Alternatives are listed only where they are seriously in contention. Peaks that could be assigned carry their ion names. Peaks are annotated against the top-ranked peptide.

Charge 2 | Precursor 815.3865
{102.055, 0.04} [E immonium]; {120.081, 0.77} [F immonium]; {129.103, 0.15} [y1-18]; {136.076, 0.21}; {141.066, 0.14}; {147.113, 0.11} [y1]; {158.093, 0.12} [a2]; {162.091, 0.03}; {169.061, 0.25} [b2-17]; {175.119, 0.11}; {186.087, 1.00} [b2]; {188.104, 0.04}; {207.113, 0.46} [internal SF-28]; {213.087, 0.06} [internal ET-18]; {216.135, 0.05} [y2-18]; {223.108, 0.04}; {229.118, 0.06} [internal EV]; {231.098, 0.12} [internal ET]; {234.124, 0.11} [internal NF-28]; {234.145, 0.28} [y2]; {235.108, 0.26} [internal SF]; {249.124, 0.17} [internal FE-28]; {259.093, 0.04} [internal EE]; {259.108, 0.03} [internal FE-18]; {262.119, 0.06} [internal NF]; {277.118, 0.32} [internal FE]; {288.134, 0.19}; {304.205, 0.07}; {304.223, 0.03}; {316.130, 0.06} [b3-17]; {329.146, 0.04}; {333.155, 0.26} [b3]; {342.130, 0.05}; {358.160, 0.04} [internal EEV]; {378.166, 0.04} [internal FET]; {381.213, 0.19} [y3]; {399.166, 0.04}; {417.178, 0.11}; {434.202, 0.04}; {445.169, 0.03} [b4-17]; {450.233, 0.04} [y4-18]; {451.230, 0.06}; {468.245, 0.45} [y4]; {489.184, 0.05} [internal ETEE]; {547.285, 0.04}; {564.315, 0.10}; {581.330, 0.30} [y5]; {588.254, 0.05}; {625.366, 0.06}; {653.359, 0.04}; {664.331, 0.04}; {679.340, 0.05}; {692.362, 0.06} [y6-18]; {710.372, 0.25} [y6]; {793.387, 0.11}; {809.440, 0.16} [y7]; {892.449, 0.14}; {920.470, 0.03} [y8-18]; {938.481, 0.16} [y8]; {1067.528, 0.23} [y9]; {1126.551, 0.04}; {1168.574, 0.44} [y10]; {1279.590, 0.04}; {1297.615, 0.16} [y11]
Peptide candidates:
1. ANFETEEVELSFSK 0.99
PTMs: none
Formula: C72H108N16O27
Theoretical neutral mass: 1628.7570 Da
Precursor mass error: +0.9 ppm
Matched intensity: 80%
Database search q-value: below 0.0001
Protein match: Heterogeneous nuclear ribonucleoprotein U-like protein 2 (HNRNPUL2, Q1KMD3)
Taxon: Homo sapiens
Precursor neutral mass: 1628.758 Da
Cleavage: one end was not made by the enzyme
Residues the ladder does not order: A1-N2

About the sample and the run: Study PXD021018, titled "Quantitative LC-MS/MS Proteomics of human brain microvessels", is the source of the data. Species of origin: Homo sapiens. Label-free quantitative proteomics of microvessels isolated from human brain samples to measure drug-metabolizing enzymes, transporters and other proteins for use in physiologically based pharmacokinetic models. The samples are individual donor brains. Conditions of this sample: material: brain microvessels; extract: tryptic peptides (FASP). The peptides result from digestion with trypsin. The mass spectrometer used was Q Exactive HF, with HCD as the fragmentation method.